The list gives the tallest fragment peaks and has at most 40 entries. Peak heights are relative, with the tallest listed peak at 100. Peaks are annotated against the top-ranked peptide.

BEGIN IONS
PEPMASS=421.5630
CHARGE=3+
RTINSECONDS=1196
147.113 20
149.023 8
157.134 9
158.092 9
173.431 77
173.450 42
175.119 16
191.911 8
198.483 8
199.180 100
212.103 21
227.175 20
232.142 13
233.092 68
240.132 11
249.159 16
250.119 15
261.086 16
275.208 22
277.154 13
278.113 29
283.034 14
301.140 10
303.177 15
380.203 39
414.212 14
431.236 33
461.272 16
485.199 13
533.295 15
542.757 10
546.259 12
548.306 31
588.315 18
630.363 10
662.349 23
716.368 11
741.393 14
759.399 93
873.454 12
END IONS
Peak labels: 199.18 = a2, 759.40 = y7, 380.20 = y7^2+, 548.31 = y5, 278.11 = internal YN, 662.35 = y6, 275.21 = y2, 212.10 = internal NP, 227.18 = b2, 147.11 = y1, 461.27 = y4, 249.16 = internal IY-CO, 250.12 = internal YN-CO, 741.39 = y7-H2O, 485.20 = internal PNSGE, 277.15 = internal IY
Rank 1: LIYNPNSGEKK
Reliability: 99%
Not ruled out: n/a
Modified residues: none
Elemental formula: C56H91N15O18
Theoretical neutral mass: 1261.6667 Da
Cleavages seen: 7 of 10
Protein: Lipid kinase (CD630_20600, Q188C7)
Location: 6-16
Organism: Clostridioides difficile
Order not fixed by the main ion series: Y3-N4, G8-E9

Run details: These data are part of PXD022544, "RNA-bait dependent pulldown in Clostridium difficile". Material from Clostridioides difficile 630 was analysed. Conditions of this sample: strain: 630; material: cell lysate; extract: RNA-bait pull-down eluate (streptavidin beads). Digestion of the proteins employed trypsin. MS/MS on Orbitrap Fusion, fragmentation by HCD.